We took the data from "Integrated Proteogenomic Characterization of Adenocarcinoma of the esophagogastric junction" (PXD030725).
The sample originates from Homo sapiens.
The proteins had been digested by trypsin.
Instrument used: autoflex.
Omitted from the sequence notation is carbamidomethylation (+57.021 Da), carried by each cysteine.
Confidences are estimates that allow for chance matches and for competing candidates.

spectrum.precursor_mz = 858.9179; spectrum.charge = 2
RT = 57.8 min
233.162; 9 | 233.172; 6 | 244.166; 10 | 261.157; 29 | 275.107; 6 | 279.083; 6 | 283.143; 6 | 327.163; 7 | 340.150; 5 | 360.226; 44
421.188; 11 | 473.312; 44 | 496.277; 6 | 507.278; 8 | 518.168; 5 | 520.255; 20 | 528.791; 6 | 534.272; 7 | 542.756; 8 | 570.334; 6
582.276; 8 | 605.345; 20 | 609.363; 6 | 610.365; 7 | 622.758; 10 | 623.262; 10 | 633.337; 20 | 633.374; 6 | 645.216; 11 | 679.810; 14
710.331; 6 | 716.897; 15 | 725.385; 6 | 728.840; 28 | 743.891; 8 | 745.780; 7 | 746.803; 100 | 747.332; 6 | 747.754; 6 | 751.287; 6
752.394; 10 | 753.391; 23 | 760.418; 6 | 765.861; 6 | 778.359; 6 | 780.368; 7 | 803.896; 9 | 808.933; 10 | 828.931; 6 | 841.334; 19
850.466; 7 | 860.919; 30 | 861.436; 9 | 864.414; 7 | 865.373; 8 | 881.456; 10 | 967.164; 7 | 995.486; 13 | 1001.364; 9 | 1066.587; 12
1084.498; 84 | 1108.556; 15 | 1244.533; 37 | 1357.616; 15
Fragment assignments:
* 1084.50 = y9
* 360.23 = b3
* 473.31 = b4
* 1244.53 = y10
* 261.16 = b2
* 728.84 = y12(2+)
* 633.34 = b5
* 605.35 = a5
* 1357.62 = y11
* 421.19 = y7-NH3(2+)
* 645.22 = PECEE internal
* 623.26 = y10(2+) 13C
* 622.76 = y10(2+)
* 244.17 = y2
* 233.16 = a2
* 542.76 = y9(2+)
Best candidate: FLVLCPECEEPVPK [probable]
Mods: only the fixed ones; Mass error: -2.9 ppm; Explained intensity: 42%; Backbone bonds with an ion: 5 of 13; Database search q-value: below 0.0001; Protein's organism: Homo sapiens; Precursor neutral mass: 1715.821 Da; Residues the ladder does not order: F1-L2, P6-V12, P13-K14
Probable second peptide in the scan: TPSPLILDQNYINTK (2+), giving b5 496.28, b6 609.36, y6 752.39, y9 1108.56